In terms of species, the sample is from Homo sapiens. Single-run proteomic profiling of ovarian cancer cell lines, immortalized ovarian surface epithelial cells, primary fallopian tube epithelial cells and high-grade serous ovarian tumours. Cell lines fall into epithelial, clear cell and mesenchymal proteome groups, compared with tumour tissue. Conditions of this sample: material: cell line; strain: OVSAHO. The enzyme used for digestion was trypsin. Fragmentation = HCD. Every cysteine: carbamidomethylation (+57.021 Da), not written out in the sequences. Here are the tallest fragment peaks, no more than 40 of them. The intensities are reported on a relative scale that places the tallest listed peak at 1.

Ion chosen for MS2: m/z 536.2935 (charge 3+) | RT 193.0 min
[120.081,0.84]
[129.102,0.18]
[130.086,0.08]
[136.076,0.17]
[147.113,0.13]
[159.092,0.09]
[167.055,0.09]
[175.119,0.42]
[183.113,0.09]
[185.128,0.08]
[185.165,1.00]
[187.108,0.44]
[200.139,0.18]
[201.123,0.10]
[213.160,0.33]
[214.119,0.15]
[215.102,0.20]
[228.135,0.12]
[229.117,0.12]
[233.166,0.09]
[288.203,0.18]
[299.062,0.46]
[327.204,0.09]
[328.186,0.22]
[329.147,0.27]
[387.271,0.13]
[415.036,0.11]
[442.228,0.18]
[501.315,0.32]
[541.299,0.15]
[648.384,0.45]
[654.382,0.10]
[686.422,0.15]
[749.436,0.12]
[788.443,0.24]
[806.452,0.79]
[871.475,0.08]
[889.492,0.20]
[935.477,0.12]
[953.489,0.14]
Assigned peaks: y1 +R (175.119), y2 +I (288.203), y3 +V (387.271), y4 +N (501.315), y5 +F (648.384), y6 +T (749.436), y7 +G (806.452), y8 +M[+15.9949] (953.489), b2 +VL (213.160), b3 +D (328.186), b5 +VN (541.299), b6 +L (654.382), y7-18 (788.443), y8-64 (889.492), y8-18 (935.477), a2 (185.165), int DV-28 (187.108), int NL-28 (200.139), int LD-28 (201.123), int VN (214.119), int DV (215.102), int NL (228.135), int LD (229.117), int VNL (327.204), int DVN (329.147), int LDVN (442.228), F immonium (120.081)
Sequences that fit:
* VLDVNLM[+15.9949]GTFNVIR - 99%
PTMs: oxidation on M7
Formula: C71H119N19O21S
Share of listed intensity explained: 81%
Bond coverage: 11 of 13
Stretches of unproven order: V1-L2, V4-N5